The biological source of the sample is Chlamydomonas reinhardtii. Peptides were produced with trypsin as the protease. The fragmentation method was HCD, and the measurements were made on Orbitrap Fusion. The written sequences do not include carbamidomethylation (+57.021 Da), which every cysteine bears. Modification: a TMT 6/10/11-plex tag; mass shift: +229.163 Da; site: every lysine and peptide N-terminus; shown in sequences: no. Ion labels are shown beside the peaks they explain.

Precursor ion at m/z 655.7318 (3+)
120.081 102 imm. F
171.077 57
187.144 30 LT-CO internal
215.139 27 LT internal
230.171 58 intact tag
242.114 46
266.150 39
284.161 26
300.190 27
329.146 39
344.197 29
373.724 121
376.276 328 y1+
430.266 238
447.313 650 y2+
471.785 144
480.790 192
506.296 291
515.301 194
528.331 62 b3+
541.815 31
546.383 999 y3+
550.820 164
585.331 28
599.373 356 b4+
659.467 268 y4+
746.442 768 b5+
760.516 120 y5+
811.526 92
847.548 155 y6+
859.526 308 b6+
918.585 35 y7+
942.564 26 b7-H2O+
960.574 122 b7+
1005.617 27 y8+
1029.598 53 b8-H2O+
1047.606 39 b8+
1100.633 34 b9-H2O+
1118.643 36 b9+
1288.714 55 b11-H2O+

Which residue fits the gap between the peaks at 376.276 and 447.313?
The peaks are 71.037 apart, matching alanine (A) with residue mass 71.037.

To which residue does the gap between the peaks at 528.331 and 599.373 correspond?
Delta = 71.042; match: alanine (A) (residue mass 71.037).

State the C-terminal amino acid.
K = lysine.

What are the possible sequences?
1. LNAAFLTSASTIVAK (99%)

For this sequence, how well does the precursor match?
The m/z calculates to 655.7310, so the error is +1.2 ppm.

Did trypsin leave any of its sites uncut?
No missed cleavages.

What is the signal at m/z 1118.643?
The peak at m/z 1118.643 belongs to b9+, i.e. the first 9 residues (LNAAFLTSA), charge 1+.

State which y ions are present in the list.
y1, y2, y3, y4, y5, y6, y7 and y8.